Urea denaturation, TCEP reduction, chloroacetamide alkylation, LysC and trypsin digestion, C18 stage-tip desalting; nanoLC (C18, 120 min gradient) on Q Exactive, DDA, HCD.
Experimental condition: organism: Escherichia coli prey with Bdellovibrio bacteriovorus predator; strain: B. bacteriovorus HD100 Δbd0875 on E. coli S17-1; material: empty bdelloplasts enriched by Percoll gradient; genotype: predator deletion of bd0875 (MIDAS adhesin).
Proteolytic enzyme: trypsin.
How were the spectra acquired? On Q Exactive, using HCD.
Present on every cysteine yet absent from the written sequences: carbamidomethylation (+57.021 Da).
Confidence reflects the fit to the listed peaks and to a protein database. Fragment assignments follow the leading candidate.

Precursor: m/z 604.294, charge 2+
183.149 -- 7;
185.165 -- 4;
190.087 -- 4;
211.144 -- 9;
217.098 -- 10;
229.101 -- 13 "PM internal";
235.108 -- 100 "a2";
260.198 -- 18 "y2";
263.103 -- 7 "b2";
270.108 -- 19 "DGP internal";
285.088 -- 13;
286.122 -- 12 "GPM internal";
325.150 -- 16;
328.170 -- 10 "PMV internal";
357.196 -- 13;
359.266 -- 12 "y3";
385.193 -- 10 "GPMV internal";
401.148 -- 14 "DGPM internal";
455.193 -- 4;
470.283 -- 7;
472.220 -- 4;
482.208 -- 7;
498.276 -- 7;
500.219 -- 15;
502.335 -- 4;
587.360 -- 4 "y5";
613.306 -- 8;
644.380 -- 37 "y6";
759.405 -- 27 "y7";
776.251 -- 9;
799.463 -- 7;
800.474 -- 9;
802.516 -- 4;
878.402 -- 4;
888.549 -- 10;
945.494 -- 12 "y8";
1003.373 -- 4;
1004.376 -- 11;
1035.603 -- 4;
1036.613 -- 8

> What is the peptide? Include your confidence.
1. DFWDGPMVIK [high]

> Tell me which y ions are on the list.
y2, y3, y5, y6, y7 and y8.

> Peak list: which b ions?
b2.